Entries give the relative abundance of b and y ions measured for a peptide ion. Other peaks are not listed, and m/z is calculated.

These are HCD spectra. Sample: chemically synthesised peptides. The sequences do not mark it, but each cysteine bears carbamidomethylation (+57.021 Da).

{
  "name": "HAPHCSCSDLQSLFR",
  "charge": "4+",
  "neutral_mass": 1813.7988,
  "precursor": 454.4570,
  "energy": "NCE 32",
  "mz": [175.12,209.10,218.14,222.11,302.13,306.16,322.19,345.64,425.66,435.27,443.21,469.17,522.30,526.69,583.23,603.25,647.26,650.36,690.28,763.45,1052.37,1165.45],
  "RelativeIntensity": [17,22,1,2,5,1,24,8,11,14,9,7,66,100,6,4,1,15,2,1,5,1],
  "annotation": ["y1","b2","y3++","b4++","b5++","b3","y2","b6++","b7++","y3","b4","b8++","y4","b9++","b10++","b5","b11++","y5","b6","y6","b9","b10"]
}

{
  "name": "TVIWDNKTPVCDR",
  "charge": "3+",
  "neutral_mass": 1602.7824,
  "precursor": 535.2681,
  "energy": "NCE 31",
  "mz": [175.12,201.12,290.15,314.21,323.65,374.18,438.22,450.18,495.25,549.24,552.76,577.81,645.80,646.30,657.83,702.34,747.35,751.87,875.44,989.48,1104.51],
  "RelativeIntensity": [21,55,3,5,9,2,3,11,12,4,21,11,57,100,4,70,30,4,5,5,8],
  "annotation": ["y1","b2","y2","b3","y5++","y6++","y7++","y3","y8++","y4","y9++","b10++","y10++","y5","b11++","y11++","y6","y12++","y7","y8","y9"]
}

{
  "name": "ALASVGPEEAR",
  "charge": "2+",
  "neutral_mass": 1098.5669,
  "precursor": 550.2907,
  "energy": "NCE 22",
  "mz": [175.12,185.13,246.16,256.17,301.15,329.66,343.20,375.20,379.20,422.71,442.27,458.23,499.29,504.24,514.77,601.29,658.32,725.38,757.38,844.42,854.43,915.45,925.46,1028.54],
  "RelativeIntensity": [1,33,3,19,1,1,13,1,5,5,17,26,7,1,4,30,100,1,18,23,1,28,1,1],
  "annotation": ["y1","b2","y2","b3","y5++","y6++","b4","y3","y7++","y8++","b5","y9++","b6","y4","y10++","y5","y6","b8","y7","y8","b9","y9","b10","y10"]
}

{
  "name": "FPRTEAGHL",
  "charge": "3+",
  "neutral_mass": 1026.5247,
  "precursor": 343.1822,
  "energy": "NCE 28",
  "mz": [132.10,269.16,326.18,392.21,397.22,440.74,526.26,627.31,631.32,759.38,783.41],
  "RelativeIntensity": [5,13,5,7,5,100,1,3,1,5,1],
  "annotation": ["y1","y2","y3","y7++","y4","y8++","y5","y6","b5","b7","y7"]
}

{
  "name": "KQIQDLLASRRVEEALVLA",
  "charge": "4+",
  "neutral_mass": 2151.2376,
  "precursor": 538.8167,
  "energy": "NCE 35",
  "mz": [203.14,257.16,370.24,498.30,513.30,513.98,556.31,577.34,579.99,613.33,617.69,650.71,657.38,688.40,769.44,833.97,869.48,926.03,975.56],
  "RelativeIntensity": [29,3,2,1,1,1,5,1,25,4,100,81,1,5,1,4,11,48,21],
  "annotation": ["y2","b2","b3","b4","b13+++","y14+++","b14+++","b10++","b15+++","b5","b16+++","b17+++","y12++","b18+++","b13++","b14++","b15++","b16++","b17++"]
}

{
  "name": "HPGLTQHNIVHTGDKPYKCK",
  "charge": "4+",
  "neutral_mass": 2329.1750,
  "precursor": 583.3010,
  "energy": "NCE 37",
  "mz": [147.11,235.12,307.14,386.20,435.24,443.22,499.76,548.78,566.29,598.30,617.31,634.33,695.35,723.38,771.39,823.45,938.48,995.50,1096.55,1233.60],
  "RelativeIntensity": [59,100,95,21,23,39,14,16,17,22,41,34,76,16,17,36,20,17,32,22],
  "annotation": ["y1","b2","y2","b7++","y3","b8++","b9++","y9++","y14+++","y4","y10++","b6","y5","y12++","b7","y6","y7","y8","y9","y10"]
}

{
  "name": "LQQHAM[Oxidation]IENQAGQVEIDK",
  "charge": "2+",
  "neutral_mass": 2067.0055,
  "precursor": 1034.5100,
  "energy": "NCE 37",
  "mz": [147.11,242.15,262.14,370.21,375.22,504.27,507.27,578.30,603.33,605.29,725.34,788.41,838.42,859.45,967.47,1081.51,1101.55,1280.61,1337.63],
  "RelativeIntensity": [51,51,100,31,60,23,35,64,23,23,42,25,19,20,17,21,16,17,15],
  "annotation": ["y1","b2","y2","b3","y3","y4","b4","b5","y5","b10++","b6","y7","b7","y8","b8","b9","y10","b11","b12"]
}

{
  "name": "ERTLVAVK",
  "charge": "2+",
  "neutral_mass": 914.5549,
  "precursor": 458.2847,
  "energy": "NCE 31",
  "mz": [147.11,246.18,286.15,300.18,317.22,335.70,387.20,393.76,416.29,500.28,599.35,630.42,670.39,769.46],
  "RelativeIntensity": [72,17,3,1,7,1,1,7,1,11,30,3,100,35],
  "annotation": ["y1","y2","b2","b5++","y3","b6++","b3","y7++","y4","b4","b5","y6","b6","b7"]
}

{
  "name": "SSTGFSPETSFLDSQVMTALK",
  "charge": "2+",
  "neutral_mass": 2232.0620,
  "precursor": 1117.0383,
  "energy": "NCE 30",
  "mz": [147.11,175.07,260.20,331.23,333.14,432.28,480.21,563.32,567.24,662.39,833.92,877.48,992.51,1105.59,1252.66,1339.69,1440.74,1666.84],
  "RelativeIntensity": [22,13,20,23,15,56,16,60,21,28,49,90,97,71,47,84,48,100],
  "annotation": ["y1","b2","y2","y3","b4","y4","b5","y5","b6","y6","y15++","y8","y9","y10","y11","y12","y13","y15"]
}

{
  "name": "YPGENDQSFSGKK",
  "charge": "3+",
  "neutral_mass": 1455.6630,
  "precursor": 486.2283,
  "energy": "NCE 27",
  "mz": [147.11,210.13,261.12,275.21,283.67,318.14,327.18,332.23,391.21,419.26,447.19,448.73,505.75,561.23,566.33,570.27,598.78,647.31,653.36,676.26,781.42,804.32,891.35,896.45,1010.49,1139.53,1196.55],
  "RelativeIntensity": [4,2,5,1,4,1,4,5,3,25,4,1,5,5,19,3,42,100,30,12,4,6,4,2,2,1,1],
  "annotation": ["y1","y4++","b2","y2","y5++","b3","y6++","y3","y7++","y4","b4","y8++","y9++","b5","y5","y10++","y11++","y12++","y6","b6","y7","b7","b8","y8","y9","y10","y11"]
}

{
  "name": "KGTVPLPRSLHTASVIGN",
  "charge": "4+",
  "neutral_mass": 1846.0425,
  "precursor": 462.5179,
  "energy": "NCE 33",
  "mz": [133.06,186.12,190.08,242.15,287.17,303.17,386.24,396.24,429.92,453.60,482.61,483.29,515.64,525.33,553.33,572.34,573.66,593.86,596.38,644.38,679.90,723.41,772.95],
  "RelativeIntensity": [100,3,42,2,1,2,11,14,31,28,59,25,3,6,3,2,1,20,1,6,11,28,8],
  "annotation": ["y1","b2","y2","b5++","b3","y3","b4","b11+++","b12+++","b13+++","b14+++","b5","b15+++","b10++","b16+++","b17+++","y17+++","b11++","b6","b12++","b13++","b14++","b15++"]
}

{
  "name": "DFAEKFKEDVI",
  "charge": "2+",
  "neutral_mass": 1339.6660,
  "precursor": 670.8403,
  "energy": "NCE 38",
  "mz": [132.10,231.17,263.10,334.14,439.75,463.18,475.24,498.25,539.79,555.76,603.33,605.29,613.33,738.35,750.40,866.44,878.50,995.48,1007.54,1078.58,1110.51,1209.58],
  "RelativeIntensity": [19,10,100,32,1,8,1,8,2,13,10,2,1,10,7,2,5,4,3,3,5,1],
  "annotation": ["y1","y2","b2","b3","y7++","b4","y4","b8++","y9++","b9++","y5","b10++","y10++","b6","y6","b7","y7","b8","y8","y9","b9","b10"]
}

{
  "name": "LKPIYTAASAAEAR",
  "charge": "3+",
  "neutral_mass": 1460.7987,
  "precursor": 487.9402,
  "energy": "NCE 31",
  "mz": [175.12,223.62,242.19,246.16,259.14,302.66,338.17,339.24,358.72,375.20,394.24,429.76,446.24,508.79,517.27,562.29,604.30,610.82,615.39,674.86,675.34,716.43,746.38,787.47,847.43,858.51,945.54,1010.49],
  "RelativeIntensity": [19,2,37,39,6,7,3,3,2,30,5,3,90,2,60,3,100,2,20,2,48,8,19,13,11,7,3,11],
  "annotation": ["y1","y4++","b2","y2","y5++","y6++","y7++","b3","b6++","y3","b7++","b8++","y4","b10++","y5","y11++","y6","y12++","b5","y13++","y7","b6","y8","b7","y9","b8","b9","y10"]
}

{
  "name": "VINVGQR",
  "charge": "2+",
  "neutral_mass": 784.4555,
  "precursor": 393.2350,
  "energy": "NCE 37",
  "mz": [175.12,213.16,287.16,303.18,327.20,360.20,459.27,573.31,686.39],
  "RelativeIntensity": [45,16,1,4,6,34,27,100,14],
  "annotation": ["y1","b2","y5++","y2","b3","y3","y4","y5","y6"]
}